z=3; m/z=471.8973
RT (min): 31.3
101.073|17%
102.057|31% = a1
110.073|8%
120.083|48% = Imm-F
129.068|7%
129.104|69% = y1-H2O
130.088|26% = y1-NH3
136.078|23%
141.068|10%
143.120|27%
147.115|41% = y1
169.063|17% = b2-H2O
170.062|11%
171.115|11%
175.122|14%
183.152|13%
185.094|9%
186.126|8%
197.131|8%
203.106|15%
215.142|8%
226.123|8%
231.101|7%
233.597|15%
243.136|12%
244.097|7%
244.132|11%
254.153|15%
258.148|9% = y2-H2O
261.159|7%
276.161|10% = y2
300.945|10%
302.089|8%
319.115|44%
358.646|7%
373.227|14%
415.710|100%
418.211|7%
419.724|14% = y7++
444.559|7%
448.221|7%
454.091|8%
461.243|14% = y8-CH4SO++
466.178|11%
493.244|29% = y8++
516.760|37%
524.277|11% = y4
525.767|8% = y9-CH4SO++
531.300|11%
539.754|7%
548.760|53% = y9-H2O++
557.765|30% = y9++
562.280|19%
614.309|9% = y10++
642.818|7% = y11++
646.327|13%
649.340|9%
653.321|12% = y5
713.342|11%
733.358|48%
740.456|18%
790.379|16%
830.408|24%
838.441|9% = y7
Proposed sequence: EGLEM[Oxidation]GKETFEK [0.99]
Modifications: oxidation on M5; Calculated mass: 1412.6493 Da; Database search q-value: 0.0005; Protein's organism: Carnobacterium divergens; Neutral mass: 1412.670 Da; Stretches of unproven order: G6-K7, T9-F10
Probably co-isolated: LPSDINER/2 at m/z 472.25, with 175.122 -> y1; 418.211 -> y3; 646.327 -> y5; 733.358 -> y6; 830.408 -> y7

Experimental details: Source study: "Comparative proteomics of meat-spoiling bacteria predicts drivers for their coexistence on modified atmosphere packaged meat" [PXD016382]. Recorded for this sample: material: bacterial cells; medium: meat simulation medium; time: exponential growth phase. Proteolytic enzyme: trypsin. Instrument = Q Exactive HF-X; fragmentation = HCD.